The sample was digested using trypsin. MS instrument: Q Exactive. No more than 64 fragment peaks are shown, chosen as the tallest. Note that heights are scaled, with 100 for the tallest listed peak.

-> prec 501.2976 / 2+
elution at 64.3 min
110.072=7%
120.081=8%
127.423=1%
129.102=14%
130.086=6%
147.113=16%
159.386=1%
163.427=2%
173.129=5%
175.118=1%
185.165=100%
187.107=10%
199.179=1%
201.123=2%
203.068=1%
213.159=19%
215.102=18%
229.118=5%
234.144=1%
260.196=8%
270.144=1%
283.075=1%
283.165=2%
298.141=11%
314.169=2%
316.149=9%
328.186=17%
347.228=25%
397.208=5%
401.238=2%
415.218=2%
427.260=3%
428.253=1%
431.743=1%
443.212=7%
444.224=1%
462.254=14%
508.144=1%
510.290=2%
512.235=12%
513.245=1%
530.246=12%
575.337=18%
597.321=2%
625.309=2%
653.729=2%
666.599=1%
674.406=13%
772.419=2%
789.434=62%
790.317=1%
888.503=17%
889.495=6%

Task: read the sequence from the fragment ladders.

Precursor m/z 501.2976, charge 2+, neutral mass 1000.581 Da.

y-ion series, C-terminus onward, starting at 19.018 (water plus a proton):
y1 147.113: +128.095 = K
y2 260.196: +113.083 = L/I
y3 347.228: +87.032 = S
y4 462.254: +115.026 = D
y5 575.337: +113.083 = L/I
y6 674.406: +99.069 = V
y7 789.434: +115.028 = D
y8 888.503: +99.069 = V
From the final y ion to the full peptide (MH+): 113.08 = L/I

b ladder (N-terminus first), start = proton (1.007):
b2 213.159: +212.152 = possibly L/I + V (order not shown)
b3 328.186: +115.027 = D

So the match is IVDVLDSIK, and its mass works out to 1000.580 Da. The ladders do not distinguish L from I.

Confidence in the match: 0.99
Identified fragments: a2 (185.17) | y7 (789.43) | y3 (347.23) | b2 (213.16) | y5 (575.34) | internal VD (215.10) | y8 (888.50) | b3 (328.19) | y1 (147.11) | y4 (462.25) | y1-H2O (129.10) | y6 (674.41) | internal LDS-H2O (298.14) | internal VD-CO (187.11) | internal LDS (316.15) | y2 (260.20) | internal DVLD (443.21) | y1-NH3 (130.09) | internal LD (229.12) | internal SI-CO (173.13) | internal VDV (314.17) | internal VLDS (415.22) | internal SI (201.12) | internal DS (203.07)